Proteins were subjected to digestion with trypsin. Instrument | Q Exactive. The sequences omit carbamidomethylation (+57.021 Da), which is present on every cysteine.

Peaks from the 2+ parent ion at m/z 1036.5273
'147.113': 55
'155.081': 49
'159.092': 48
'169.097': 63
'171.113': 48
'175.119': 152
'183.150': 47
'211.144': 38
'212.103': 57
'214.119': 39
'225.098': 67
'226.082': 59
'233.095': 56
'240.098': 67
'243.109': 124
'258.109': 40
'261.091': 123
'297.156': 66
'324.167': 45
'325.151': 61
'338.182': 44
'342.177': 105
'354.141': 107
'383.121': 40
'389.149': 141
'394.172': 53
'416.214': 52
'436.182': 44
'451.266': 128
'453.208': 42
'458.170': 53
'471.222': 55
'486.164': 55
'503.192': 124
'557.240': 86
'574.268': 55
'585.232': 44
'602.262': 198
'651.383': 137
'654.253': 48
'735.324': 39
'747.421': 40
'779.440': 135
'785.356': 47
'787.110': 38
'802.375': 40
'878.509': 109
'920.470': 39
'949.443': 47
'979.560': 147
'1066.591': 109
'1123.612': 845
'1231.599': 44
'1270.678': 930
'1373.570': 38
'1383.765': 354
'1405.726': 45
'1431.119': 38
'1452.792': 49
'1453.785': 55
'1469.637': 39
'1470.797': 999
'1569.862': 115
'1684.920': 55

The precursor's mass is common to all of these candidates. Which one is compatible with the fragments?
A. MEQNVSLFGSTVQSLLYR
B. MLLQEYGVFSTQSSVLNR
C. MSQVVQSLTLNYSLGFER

A

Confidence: confident
Assigned peaks: 175.119 (y1), 214.119 (int. NV), 233.095 (a2), 240.098 (int. EQ-H2O), 243.109 (int. QN), 258.109 (int. EQ), 261.091 (b2), 338.182 (y2), 342.177 (int. QNV), 389.149 (b3), 416.214 (int. STVQ), 451.266 (y3), 471.222 (int. EQNV), 486.164 (b4-NH3), 503.192 (b4), 574.268 (a5), 585.232 (b5-NH3), 602.262 (b5), 651.383 (y5), 779.440 (y6), 785.356 (b7-NH3), 802.375 (b7), 878.509 (y7), 949.443 (b8), 979.560 (y8), 1066.591 (y9), 1123.612 (y10), 1270.678 (y11), 1383.765 (y12), 1452.792 (y13-H2O), 1453.785 (y13-H2O 13C), 1470.797 (y13), 1569.862 (y14)